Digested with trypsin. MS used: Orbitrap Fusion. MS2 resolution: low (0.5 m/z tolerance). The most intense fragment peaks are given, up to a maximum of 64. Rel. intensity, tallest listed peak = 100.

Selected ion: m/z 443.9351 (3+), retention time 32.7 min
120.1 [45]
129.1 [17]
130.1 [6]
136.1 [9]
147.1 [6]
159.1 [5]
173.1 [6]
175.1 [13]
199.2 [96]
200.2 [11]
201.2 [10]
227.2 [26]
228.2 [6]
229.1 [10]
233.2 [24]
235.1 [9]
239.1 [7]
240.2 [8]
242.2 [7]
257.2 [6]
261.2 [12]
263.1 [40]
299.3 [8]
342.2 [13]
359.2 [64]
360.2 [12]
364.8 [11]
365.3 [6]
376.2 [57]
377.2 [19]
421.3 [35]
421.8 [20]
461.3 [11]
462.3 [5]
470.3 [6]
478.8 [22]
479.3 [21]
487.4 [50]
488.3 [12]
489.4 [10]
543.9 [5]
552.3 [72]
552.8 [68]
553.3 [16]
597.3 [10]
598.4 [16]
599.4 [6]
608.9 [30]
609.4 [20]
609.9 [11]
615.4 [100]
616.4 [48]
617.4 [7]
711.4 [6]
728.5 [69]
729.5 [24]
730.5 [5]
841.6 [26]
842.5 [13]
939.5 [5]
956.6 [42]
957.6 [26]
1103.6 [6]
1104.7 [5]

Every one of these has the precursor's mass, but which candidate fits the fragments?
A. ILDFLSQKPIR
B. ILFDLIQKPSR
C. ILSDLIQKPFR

B.

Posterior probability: 99%
Peak identities: 120.1 (immonium F) | 175.1 (y1) | 199.2 (a2) | 227.2 (b2) | 299.3 (y5-H2O²⁺) | 342.2 (y3-NH3) | 359.2 (y3) | 360.2 (y3+i) | 364.8 (y6²⁺) | 421.3 (y7²⁺) | 461.3 (a4) | 478.8 (y8²⁺) | 487.4 (y4) | 488.3 (y4+i) | 552.3 (y9²⁺) | 597.3 (y5-H2O) | 598.4 (y5-NH3) | 599.4 (y5-NH3+i) | 608.9 (y10²⁺) | 615.4 (y5) | 616.4 (y5+i) | 711.4 (y6-NH3) | 728.5 (y6) | 729.5 (y6+i) | 841.6 (y7) | 842.5 (y7+i) | 939.5 (y8-NH3) | 956.6 (y8) | 957.6 (y8+i) | 1103.6 (y9)